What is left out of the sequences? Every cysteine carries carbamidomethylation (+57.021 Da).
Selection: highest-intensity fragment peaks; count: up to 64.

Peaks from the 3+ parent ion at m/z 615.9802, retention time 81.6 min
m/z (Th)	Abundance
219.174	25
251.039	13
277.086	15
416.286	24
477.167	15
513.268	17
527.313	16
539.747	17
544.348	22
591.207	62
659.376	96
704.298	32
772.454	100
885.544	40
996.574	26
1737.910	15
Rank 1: M(ox)EAENLEQLIDQK(fo)LK, probability 90%
Mods: oxidation on M1 and formylation on K13
Formula: C78H132N20O29S
Intensity explained: 84%
Cleavages seen: 9 of 14
Protein match: Laminin subunit gamma-1 (LAMC1, P11047)
Protein positions: 1291-1305
Species: Homo sapiens
Observed mass: 1844.919 Da
Stretches of unproven order: M1-E2, A3-E4, E7-Q8, K13-K15
Peak assignments: 416.286 y3 +K(fo)LK; 544.348 y4 +Q; 659.376 y5 +D; 772.454 y6 +I; 885.544 y7 +L; 277.086 b2 +M(ox)E; 477.167 b4 +AE; 591.207 b5 +N; 704.298 b6 +L; 996.574 y8-NH3; 513.268 IDQK(fo) internal

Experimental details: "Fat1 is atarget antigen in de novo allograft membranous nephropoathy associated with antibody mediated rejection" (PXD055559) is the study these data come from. The sample under study is from Homo sapiens. Conditions of this sample: material: kidney allograft glomeruli (laser-microdissected, FFPE). Enzyme: trypsin. Analysis was carried out on Q Exactive.